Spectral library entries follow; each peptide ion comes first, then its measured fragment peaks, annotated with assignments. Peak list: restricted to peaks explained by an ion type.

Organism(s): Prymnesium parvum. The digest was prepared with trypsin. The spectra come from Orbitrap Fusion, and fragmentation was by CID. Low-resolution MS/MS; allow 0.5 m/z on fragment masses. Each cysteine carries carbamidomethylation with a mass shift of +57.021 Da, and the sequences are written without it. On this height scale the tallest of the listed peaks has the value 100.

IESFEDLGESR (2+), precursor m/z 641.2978
215.15 15 (a(2))
243.18 36 (b(2))
262.14 15 (y(2))
312.12 3 (b(3)-H2O)
330.16 10 (b(3))
373.19 3 (y(3)-H2O)
391.18 10 (y(3))
448.21 37 (y(4))
459.21 7 (b(4)-H2O)
477.22 4 (b(4))
511.22 11 (y(9)-H2O^2)
520.23 5 (y(9)^2)
561.35 13 (y(5))
606.24 8 (b(5))
632.48 82 (precursor-H2O^2)
658.32 16 (y(6)-H2O)
676.20 11 (y(6))
721.34 10 (b(6))
805.56 10 (y(7))
816.43 6 (b(7)-H2O)
834.43 14 (b(7))
835.29 3 (b(7)+i)
952.43 10 (y(8))
953.43 8 (y(8)+i)
1021.51 10 (y(9)-H2O)
1039.51 100 (y(9))
1040.48 39 (y(9)+i)
1168.54 6 (y(10))
Match confidence: confident

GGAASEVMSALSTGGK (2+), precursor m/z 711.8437
261.13 13 (y(3))
362.24 33 (y(4))
449.28 96 (y(5))
455.15 27 (b(6)-H2O)
473.18 24 (b(6))
554.36 17 (b(7)-H2O)
562.32 39 (y(6))
572.28 76 (b(7))
633.31 58 (y(7))
655.30 8 (y(14)^2)
685.31 20 (b(8)-H2O)
702.78 48 (precursor-H2O^2)
720.51 75 (y(8))
772.35 16 (b(9)-H2O)
790.34 22 (b(9))
851.40 100 (y(9))
861.29 19 (b(10))
950.53 76 (y(10))
956.41 13 (b(11)-H2O)
974.48 66 (b(11))
1061.57 15 (b(12) or y(11)-H2O)
1079.58 23 (y(11))
1166.63 46 (y(12))
Match confidence: confident

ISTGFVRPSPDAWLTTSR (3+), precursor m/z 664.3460
363.24 17 (y(3))
464.18 38 (y(4))
506.36 14 (b(5))
523.74 17 (y(9)^2)
577.36 40 (y(5))
707.94 23 (b(13)^2)
743.41 28 (y(13)^2 or b(7)-H2O)
763.42 20 (y(6))
764.36 26 (b(14)^2)
845.42 35 (y(15)^2)
896.05 100 (y(16)^2)
939.49 48 (y(17)^2)
Match confidence: confident

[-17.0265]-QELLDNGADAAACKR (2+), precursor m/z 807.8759
326.20 8 (a(3))
354.15 25 (b(3))
439.29 8 (a(4))
463.36 20 (y(3))
467.26 12 (b(4))
517.24 62 (y(10)^2)
534.32 35 (y(4))
574.75 8 (y(11)^2)
582.26 7 (b(5))
605.44 22 (y(5))
631.42 9 (y(12)^2)
676.40 100 (y(6))
687.86 14 (y(13)^2)
735.39 25 (b(7)-H2O)
753.32 32 (b(7))
791.36 47 (y(7))
798.86 32 (precursor-H2O^2)
824.32 6 (b(8))
862.52 16 (y(8))
919.46 36 (y(9))
921.41 6 (b(9)-H2O)
1010.34 9 (b(10))
1016.47 9 (y(10)-NH3)
1033.60 30 (y(10))
1081.54 7 (b(11))
1148.57 22 (y(11))
Match confidence: confident

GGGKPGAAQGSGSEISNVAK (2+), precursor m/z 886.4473
282.27 15 (b(4)-H2O)
300.08 13 (b(4))
317.09 14 (y(3))
397.28 15 (b(5))
518.35 12 (y(5))
596.21 26 (b(8))
631.17 16 (y(6))
724.41 15 (b(9))
736.77 73 (y(16)^2)
781.25 16 (b(10))
868.46 50 (b(11))
869.63 20 (b(11)+i)
995.47 17 (b(13)-NH3)
1048.46 23 (y(11))
1176.47 14 (y(12))
1254.70 13 (b(15))
1324.64 18 (b(16)-NH3)
1472.75 100 (y(16))
1473.72 77 (y(16)+i)
1554.67 34 (b(18))
Match confidence: confident